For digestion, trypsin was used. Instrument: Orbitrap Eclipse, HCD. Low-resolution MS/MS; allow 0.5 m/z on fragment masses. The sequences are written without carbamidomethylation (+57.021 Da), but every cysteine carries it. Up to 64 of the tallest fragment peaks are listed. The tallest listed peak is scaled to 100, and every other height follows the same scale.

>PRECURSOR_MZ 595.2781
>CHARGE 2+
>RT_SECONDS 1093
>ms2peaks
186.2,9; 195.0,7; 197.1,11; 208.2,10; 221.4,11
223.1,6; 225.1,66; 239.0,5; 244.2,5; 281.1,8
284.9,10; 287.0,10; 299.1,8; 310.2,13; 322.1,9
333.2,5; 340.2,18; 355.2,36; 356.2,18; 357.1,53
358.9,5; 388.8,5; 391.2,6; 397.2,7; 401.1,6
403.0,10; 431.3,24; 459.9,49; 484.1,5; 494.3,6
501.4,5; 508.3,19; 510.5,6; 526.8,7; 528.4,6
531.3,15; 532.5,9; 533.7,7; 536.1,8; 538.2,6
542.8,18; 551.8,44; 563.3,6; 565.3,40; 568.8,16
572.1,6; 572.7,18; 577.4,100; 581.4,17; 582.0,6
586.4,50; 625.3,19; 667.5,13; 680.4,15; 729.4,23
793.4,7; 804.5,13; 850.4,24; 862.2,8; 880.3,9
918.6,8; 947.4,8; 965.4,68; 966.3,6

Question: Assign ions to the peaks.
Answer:
- 310.2: y2+ +YK
- 508.3: y4+ +PT
- 565.3: y5+ +G
- 680.4: y6+ +D
- 793.4: y7+ +L
- 850.4: y8+ +G
- 965.4: y9+ +D
- 551.8: y10++ +H
- 225.1: b2+ +SH
- 340.2: b3+ +D
- 625.3: b6+ +GLD
- 880.3: b9+ +GPT
- 947.4: y9-H2O+
- 322.1: b3-H2O+
- 197.1: a2+
- 586.4: precursor-H2O++
- 966.3: y9+ iso1

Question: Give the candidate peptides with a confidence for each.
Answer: SHDGLDGPTYK
Match probability: 99%
Could also be: -

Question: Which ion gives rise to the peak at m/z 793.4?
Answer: The identity of the m/z 793.4 peak is y7+: the last 7 residues (LDGPTYK), charge 1+.

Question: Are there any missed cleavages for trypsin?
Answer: No.